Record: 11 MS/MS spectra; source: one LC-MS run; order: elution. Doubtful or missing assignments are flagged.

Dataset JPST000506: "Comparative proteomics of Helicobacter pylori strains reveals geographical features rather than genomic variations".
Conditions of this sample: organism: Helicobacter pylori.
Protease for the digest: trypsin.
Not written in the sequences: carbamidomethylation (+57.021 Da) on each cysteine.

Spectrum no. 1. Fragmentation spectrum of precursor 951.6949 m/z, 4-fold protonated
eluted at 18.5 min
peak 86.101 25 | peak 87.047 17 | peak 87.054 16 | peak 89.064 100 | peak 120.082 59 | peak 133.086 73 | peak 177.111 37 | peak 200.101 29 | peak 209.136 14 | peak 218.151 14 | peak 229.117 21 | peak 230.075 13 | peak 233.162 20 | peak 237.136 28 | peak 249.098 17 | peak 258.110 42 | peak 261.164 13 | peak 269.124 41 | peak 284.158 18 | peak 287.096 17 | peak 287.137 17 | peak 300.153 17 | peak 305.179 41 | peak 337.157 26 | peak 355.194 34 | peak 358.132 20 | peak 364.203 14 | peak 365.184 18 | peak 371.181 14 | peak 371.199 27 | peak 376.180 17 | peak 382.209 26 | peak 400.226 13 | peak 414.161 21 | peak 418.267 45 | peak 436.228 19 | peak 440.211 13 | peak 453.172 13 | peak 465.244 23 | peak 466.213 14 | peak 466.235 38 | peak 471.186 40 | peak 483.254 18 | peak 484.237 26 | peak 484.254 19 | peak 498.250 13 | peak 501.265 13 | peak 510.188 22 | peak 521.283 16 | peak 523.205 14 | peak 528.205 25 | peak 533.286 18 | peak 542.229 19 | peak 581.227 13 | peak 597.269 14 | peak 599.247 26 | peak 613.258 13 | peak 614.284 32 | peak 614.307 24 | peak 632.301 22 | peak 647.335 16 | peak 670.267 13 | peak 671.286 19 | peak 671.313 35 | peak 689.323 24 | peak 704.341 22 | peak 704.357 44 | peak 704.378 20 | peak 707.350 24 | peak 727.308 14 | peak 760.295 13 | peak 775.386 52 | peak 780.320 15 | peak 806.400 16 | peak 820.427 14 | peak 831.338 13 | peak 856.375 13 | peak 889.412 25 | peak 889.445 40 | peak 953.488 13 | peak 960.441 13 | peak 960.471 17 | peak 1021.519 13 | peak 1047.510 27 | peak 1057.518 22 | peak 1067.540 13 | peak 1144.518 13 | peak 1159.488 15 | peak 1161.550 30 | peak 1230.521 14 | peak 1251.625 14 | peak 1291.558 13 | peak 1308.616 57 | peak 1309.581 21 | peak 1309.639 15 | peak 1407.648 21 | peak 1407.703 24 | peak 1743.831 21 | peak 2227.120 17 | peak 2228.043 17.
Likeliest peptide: QASVTM[Oxidation]GPSGNGGAAGAFLDAALAQHVFNSANAGNDLSAK
Reliability: fairly high
Protein match: Hop family adhesin AlpB (alpB, A0A7K1P1C6) | Protein positions: 237-276 | Precursor neutral mass: 3802.750 Da
Peak assignments:
| m/z | ion |
|---|---|
| 120.082 | F immonium |
| 1308.616 | y13+ |
| 775.386 | y8+ |
| 418.267 | y4+ |
| 704.357 | y7+ |
| 258.110 | internal DAA |
| 305.179 | y3+ |
| 269.124 | b3-H2O+ |
| 889.445 | y9+ |
| 1161.550 | y12+ |
| 200.101 | b2+ |
| 1047.510 | y11+ |
| 1407.703 | y14+ |
| 704.341 | y14++ |
| 1057.518 | y21++ |
| 1743.831 | y17+ |
| 436.228 | internal AQHV |
| 533.286 | y5+ |
| 287.096 | internal GND |
| 287.137 | b3+ |
| 300.153 | internal LDA |
| 960.471 | y10+ |
| 2227.120 | y22+ |
| 647.335 | y6+ |
| 218.151 | y2+ |
| 1251.625 | y25++ |
| 498.250 | internal HVFN |
| 1144.518 | y12-NH3+ |

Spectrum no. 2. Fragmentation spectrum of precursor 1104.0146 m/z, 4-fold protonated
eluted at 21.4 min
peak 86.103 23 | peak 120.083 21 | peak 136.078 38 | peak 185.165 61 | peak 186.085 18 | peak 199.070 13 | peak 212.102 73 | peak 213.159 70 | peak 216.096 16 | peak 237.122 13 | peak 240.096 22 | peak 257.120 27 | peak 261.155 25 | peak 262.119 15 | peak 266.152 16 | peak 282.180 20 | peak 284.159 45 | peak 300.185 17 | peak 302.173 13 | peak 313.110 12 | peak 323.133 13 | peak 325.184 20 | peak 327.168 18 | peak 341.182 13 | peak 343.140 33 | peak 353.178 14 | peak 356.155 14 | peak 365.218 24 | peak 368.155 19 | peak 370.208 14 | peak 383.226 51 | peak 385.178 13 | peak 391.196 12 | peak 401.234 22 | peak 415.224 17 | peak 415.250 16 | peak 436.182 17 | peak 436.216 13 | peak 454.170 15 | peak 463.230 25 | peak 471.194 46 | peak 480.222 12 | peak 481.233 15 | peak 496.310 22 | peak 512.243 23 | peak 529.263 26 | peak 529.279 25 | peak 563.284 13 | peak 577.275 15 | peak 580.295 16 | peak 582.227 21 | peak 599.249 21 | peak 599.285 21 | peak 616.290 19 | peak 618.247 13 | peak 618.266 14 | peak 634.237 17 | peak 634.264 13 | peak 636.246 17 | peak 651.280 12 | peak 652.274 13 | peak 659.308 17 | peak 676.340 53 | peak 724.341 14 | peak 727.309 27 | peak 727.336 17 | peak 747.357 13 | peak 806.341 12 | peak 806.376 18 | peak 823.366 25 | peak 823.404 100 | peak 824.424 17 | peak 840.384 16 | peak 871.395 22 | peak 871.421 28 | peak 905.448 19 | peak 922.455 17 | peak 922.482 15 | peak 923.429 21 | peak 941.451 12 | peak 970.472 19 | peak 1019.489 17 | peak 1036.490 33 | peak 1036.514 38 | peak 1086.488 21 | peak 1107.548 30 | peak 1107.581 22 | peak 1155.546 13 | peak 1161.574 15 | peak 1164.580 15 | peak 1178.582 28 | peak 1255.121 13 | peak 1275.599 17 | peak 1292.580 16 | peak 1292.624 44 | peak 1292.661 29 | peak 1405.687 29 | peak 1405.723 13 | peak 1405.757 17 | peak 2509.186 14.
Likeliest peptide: no confident match
Precursor neutral mass: 4412.029 Da

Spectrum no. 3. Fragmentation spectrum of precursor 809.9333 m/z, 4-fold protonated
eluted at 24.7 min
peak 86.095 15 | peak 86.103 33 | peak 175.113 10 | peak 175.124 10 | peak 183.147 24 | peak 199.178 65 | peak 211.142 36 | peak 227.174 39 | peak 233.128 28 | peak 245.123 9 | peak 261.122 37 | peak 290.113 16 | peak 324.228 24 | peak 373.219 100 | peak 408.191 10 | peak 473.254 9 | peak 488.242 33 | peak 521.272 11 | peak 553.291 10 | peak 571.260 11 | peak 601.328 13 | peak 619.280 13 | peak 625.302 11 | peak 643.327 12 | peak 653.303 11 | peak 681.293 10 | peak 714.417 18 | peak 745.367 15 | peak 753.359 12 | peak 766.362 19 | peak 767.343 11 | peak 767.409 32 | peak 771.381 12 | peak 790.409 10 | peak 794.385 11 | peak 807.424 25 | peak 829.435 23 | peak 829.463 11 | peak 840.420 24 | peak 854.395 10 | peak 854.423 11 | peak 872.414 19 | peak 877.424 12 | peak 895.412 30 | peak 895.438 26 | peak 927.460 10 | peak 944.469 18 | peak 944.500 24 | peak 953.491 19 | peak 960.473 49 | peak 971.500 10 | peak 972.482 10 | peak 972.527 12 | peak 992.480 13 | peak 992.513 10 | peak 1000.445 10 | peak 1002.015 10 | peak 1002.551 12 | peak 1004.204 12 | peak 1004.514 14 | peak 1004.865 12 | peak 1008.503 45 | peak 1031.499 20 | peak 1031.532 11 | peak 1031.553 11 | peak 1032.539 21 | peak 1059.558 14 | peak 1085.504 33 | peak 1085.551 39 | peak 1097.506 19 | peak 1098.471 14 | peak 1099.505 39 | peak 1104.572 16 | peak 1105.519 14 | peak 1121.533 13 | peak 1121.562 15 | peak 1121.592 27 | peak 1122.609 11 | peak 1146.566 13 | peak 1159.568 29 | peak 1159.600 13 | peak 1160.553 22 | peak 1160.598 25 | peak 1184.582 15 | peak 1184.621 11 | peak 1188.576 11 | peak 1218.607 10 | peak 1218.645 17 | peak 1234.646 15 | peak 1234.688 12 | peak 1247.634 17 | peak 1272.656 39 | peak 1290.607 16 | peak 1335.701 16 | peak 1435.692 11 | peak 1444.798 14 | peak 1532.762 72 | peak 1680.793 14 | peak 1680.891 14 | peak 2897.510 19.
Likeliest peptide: ILLTGNSHGVELPLIFPYIQSHYQEVLR
Reliability: fairly high
Precursor neutral mass: 3235.704 Da
Peak assignments:
| m/z | ion |
|---|---|
| 1532.762 | y12+ |
| 199.178 | a2+ |
| 1272.656 | y10+ |
| 227.174 | b2+ |
| 1121.592 | b11+ |
| 807.424 | y6+ |
| 840.420 | y13++ |
| 944.500 | y7+ |
| 324.228 | internal LPL |
| 2897.510 | y25+ |
| 1104.572 | b11-NH3+ |
| 86.095 | L/I immonium |
| 1444.798 | b14+ |
| 1159.600 | y9+ |
| 1234.688 | b12+ |
| 1004.204 | y26+++ |
| 521.272 | internal IFPY |
| 1031.532 | y8+ |
| 927.460 | y7-NH3+ |
| 408.191 | internal FPY |
| 790.409 | y6-NH3+ |

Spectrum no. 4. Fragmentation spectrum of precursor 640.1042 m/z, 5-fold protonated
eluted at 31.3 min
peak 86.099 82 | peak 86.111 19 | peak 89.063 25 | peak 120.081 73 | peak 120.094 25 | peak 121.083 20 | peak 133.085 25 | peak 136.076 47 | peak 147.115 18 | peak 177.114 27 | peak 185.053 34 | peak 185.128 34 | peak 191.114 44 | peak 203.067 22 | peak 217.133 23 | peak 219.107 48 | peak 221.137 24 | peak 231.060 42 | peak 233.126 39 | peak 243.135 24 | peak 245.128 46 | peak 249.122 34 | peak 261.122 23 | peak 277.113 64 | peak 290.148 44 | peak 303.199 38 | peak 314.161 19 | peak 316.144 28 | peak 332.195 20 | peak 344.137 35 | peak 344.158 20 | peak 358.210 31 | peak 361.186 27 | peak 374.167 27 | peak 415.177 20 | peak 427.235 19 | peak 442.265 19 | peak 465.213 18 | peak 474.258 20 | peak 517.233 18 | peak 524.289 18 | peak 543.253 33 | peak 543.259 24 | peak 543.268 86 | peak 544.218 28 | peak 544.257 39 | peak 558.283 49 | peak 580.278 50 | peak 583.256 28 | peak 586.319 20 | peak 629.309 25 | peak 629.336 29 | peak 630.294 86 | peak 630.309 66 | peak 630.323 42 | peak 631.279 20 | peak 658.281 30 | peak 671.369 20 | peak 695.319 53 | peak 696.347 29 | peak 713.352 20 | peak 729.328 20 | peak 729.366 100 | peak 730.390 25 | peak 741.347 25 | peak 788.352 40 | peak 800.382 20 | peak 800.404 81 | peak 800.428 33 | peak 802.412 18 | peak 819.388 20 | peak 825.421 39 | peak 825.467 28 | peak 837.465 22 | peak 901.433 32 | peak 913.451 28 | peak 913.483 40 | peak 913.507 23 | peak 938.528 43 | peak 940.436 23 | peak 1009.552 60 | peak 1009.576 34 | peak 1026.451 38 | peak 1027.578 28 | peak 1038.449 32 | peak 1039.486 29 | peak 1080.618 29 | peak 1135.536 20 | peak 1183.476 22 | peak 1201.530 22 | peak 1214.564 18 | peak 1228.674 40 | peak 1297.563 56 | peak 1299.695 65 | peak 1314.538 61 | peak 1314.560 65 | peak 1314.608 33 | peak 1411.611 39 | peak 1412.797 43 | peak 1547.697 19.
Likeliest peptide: unidentified
Precursor neutral mass: 3195.485 Da

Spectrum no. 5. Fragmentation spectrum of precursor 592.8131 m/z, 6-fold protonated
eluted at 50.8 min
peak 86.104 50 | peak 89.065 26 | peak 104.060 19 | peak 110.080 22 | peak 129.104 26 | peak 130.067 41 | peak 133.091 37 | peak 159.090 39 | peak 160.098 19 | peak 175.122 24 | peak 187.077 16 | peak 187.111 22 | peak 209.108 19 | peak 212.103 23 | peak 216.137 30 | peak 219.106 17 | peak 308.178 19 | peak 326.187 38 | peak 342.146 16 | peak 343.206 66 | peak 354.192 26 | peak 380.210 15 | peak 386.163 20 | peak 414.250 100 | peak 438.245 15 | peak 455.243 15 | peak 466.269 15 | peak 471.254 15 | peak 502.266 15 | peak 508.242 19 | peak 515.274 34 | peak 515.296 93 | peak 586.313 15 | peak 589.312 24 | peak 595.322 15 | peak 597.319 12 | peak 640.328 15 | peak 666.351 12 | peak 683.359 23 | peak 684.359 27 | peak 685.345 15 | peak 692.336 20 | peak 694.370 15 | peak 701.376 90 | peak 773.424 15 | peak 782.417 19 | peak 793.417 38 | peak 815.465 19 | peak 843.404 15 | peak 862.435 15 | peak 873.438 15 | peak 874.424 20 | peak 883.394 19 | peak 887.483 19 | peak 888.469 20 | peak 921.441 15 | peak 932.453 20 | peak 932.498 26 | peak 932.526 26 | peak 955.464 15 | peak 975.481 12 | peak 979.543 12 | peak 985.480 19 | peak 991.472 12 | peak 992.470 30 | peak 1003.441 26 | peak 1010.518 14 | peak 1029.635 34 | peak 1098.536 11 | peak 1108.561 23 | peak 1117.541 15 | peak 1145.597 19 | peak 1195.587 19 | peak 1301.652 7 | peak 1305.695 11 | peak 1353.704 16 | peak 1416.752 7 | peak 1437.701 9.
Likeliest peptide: ESVSVAHVEAVSKLPSKEELMGMLLSVWTAPAR
Reliability: fairly high
Protein match: Large ribosomal subunit protein uL10 (rplJ, P56036) | Protein positions: 116-148 | Precursor neutral mass: 3550.835 Da
Peak assignments:
| m/z | ion |
|---|---|
| 414.250 | y4+ |
| 515.296 | y5+ |
| 701.376 | y6+ |
| 343.206 | y3+ |
| 159.090 | W immonium |
| 326.187 | y3-NH3+ |
| 684.359 | y6-NH3+ |
| 175.122 | y1+ |
| 683.359 | y6-H2O+ |
| 1108.561 | b11+ |
| 692.336 | b7-H2O+ |
| 1145.597 | b22-H2O++ |
| 782.417 | y7-H2O+ |
| 887.483 | y8+ |
| 1195.587 | b12+ |
| 773.424 | y14++ |
| 991.472 | b10-H2O+ |
| 1305.695 | b13-H2O+ |

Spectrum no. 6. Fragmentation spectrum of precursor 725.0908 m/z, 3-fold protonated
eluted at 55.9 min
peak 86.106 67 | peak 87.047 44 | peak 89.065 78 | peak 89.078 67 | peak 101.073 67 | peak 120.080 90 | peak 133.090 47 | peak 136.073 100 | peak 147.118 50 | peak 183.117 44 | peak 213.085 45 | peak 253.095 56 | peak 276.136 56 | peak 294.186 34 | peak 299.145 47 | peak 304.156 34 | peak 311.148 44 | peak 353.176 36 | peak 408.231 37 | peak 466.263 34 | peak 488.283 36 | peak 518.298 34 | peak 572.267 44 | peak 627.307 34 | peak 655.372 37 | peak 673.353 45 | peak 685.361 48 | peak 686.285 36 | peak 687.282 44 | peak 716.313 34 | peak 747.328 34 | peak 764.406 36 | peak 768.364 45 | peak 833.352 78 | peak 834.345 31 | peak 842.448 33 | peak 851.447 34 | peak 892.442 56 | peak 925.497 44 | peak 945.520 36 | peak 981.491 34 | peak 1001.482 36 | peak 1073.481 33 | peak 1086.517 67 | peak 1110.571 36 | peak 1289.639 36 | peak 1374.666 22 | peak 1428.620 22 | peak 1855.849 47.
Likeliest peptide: no reliable match
Precursor neutral mass: 2172.251 Da

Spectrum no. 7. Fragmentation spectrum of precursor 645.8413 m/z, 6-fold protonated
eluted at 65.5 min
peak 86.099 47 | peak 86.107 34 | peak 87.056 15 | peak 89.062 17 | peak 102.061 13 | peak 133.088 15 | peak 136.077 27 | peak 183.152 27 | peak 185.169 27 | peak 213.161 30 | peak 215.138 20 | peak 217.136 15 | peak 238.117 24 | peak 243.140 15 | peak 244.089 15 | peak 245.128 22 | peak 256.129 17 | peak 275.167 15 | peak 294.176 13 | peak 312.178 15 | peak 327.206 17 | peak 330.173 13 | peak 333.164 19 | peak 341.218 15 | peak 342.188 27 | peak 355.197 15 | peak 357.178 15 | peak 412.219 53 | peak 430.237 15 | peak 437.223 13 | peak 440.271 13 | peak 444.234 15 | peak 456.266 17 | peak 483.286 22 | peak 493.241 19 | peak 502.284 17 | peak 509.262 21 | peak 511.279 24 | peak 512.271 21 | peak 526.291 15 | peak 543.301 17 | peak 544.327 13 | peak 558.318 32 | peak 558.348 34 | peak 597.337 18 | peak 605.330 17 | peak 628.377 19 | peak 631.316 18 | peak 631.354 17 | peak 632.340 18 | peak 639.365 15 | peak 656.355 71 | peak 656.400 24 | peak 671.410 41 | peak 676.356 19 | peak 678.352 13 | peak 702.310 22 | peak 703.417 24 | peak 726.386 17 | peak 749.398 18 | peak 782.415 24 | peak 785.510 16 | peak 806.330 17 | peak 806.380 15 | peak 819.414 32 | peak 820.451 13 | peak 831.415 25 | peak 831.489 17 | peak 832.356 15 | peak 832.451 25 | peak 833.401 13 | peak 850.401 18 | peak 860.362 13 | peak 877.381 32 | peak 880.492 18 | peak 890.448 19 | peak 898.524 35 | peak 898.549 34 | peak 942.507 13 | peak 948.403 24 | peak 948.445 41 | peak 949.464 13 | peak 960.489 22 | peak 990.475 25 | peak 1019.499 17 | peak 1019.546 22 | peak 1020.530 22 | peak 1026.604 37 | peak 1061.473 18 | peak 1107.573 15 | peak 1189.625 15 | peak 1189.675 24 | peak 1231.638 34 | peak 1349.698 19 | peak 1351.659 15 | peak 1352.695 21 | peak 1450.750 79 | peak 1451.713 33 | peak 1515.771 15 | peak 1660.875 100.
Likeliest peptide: LVESFDDAAILNNLLAPSAVGVPITCYQNIITGPRK
Reliability: fairly high
Precursor neutral mass: 3869.004 Da
Peak assignments:
| m/z | ion |
|---|---|
| 1660.875 | y14+ |
| 1450.750 | y12+ |
| 412.219 | internal PSAVG |
| 671.410 | y6+ |
| 948.445 | b9+ |
| 1026.604 | y9+ |
| 898.549 | y8+ |
| 877.381 | b8+ |
| 213.161 | b2+ |
| 136.077 | Y immonium |
| 238.117 | internal APS-H2O |
| 782.415 | y13++ |
| 1189.675 | y10+ |
| 1349.698 | y11+ |
| 880.492 | y15++ |
| 256.129 | internal APS |
| 327.206 | y6-H2O++ |
| 355.197 | internal PSAV |
| 1515.771 | b14+ |
| 639.365 | y17+++ |
| 87.056 | N immonium |
| 341.218 | internal ILN |

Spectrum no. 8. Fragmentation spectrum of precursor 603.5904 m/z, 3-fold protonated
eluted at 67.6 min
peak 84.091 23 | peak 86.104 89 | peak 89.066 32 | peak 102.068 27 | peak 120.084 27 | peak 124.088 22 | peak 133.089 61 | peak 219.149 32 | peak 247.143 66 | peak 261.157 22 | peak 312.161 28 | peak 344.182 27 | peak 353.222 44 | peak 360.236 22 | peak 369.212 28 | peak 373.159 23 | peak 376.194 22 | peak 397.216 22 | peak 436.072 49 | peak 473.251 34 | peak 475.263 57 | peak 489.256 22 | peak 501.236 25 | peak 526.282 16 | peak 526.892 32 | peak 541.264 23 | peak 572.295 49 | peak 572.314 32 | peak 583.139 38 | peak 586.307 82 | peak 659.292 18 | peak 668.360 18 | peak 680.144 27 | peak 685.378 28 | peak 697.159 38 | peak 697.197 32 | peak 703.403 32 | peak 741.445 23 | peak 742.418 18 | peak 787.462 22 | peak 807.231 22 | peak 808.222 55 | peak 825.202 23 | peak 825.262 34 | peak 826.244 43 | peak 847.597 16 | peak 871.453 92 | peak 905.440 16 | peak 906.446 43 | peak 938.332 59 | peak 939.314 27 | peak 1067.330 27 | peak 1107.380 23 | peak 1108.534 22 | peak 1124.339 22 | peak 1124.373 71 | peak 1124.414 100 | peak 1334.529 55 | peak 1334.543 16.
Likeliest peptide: unidentified
Precursor neutral mass: 1807.749 Da

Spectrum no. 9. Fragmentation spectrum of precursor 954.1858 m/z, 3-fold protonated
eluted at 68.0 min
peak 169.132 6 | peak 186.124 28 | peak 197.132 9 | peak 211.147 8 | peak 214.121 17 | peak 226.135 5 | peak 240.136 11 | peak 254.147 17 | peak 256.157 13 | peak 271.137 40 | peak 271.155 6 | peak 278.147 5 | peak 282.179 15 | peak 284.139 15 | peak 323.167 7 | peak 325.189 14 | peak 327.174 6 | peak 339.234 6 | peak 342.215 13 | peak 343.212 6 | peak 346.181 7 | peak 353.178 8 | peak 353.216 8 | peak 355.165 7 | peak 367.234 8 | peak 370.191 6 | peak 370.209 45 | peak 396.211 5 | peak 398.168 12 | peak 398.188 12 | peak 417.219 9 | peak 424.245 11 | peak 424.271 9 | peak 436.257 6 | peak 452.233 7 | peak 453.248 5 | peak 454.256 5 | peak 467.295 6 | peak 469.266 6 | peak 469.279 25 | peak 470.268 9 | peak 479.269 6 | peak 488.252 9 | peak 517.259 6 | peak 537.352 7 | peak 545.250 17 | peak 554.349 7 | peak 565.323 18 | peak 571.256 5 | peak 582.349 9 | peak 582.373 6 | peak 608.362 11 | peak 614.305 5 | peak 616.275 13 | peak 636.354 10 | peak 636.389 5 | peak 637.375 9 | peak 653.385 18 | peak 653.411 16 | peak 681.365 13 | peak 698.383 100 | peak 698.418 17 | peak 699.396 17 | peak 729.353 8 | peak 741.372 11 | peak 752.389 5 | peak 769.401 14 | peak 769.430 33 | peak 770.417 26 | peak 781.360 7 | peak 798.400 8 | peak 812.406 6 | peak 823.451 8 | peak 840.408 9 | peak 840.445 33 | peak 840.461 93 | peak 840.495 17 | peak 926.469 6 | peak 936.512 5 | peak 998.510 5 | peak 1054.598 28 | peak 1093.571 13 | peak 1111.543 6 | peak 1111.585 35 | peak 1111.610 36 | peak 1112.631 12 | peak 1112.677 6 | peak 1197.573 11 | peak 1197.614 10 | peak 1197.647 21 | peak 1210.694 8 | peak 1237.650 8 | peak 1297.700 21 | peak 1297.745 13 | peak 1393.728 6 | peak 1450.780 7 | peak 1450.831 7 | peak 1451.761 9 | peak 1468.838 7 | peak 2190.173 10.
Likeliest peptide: no peptide assigned
Precursor neutral mass: 2859.536 Da

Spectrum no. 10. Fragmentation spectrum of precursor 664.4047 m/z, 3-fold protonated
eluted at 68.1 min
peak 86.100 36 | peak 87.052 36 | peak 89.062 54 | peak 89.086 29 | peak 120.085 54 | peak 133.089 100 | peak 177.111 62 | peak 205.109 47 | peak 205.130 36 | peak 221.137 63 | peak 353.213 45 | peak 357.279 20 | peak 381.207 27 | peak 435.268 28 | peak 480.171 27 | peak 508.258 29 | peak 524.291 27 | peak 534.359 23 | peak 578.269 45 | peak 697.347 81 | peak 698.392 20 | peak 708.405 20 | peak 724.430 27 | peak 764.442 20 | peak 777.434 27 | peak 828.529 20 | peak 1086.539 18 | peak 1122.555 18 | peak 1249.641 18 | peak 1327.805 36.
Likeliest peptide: none found
Precursor neutral mass: 1990.192 Da

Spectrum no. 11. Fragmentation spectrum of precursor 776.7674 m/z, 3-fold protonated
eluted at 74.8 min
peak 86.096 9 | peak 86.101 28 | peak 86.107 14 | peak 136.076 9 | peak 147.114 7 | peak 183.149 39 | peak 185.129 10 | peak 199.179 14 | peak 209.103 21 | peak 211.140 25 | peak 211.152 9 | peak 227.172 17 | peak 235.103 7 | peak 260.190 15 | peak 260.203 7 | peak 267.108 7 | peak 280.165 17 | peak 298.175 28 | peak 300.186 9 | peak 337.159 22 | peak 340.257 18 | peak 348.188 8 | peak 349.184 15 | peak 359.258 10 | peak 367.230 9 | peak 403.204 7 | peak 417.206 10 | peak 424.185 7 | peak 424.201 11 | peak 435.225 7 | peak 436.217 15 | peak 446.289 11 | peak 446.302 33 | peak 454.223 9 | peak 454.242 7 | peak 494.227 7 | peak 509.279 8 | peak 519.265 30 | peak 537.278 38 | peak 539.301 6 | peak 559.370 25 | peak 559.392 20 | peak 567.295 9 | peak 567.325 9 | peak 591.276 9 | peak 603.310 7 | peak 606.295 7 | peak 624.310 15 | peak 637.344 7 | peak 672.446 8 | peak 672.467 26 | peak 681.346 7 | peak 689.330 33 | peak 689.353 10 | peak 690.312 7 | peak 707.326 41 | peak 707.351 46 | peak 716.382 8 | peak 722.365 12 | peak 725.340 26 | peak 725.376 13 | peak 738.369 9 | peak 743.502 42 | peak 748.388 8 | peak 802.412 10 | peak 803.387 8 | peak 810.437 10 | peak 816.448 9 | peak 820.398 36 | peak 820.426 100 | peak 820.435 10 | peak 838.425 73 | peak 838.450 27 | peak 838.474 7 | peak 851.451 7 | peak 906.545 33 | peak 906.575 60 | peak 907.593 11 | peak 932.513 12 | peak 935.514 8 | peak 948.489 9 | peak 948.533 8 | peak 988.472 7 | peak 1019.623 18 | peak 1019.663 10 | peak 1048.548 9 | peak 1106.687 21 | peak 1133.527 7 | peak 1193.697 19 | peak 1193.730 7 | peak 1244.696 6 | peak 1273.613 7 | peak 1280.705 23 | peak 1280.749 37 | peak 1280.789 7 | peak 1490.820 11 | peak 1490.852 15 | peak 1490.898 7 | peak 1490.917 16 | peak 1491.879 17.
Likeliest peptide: AHQSLSTIPLSSSLYAIISVLK
Reliability: low
Competing matches: AHQSLSTIPISSSLYAIISVLK - low
The sequence fits with Ile and with Leu.
Precursor neutral mass: 2327.280 Da
Peak assignments, assuming the first:
| m/z | ion |
|---|---|
| 820.426 | b16-NH3++ |
| 906.575 | y8+ |
| 707.351 | b7-H2O+ |
| 743.502 | y7+ |
| 537.278 | b5+ |
| 1280.749 | y12+ |
| 446.302 | y4+ |
| 519.265 | b5-H2O+ |
| 838.450 | b8+ |
| 672.467 | y6+ |
| 337.159 | b3+ |
| 209.103 | b2+ |
| 1106.687 | y10+ |
| 559.392 | y5+ |
| 624.310 | b6+ |
| 725.376 | b7+ |
| 424.201 | b4+ |
| 820.435 | b8-H2O+ |
| 1019.663 | y9+ |
| 136.076 | Y immonium |
| 86.096 | L/I immonium |
| 935.514 | b9+ |
| 147.114 | y1+ |
| 260.203 | y2+ |
| 606.295 | b6-H2O+ |
| 1490.898 | y14+ |
| 1193.730 | y11+ |
| 603.310 | b12-NH3++ |
| 435.225 | internal SLYA |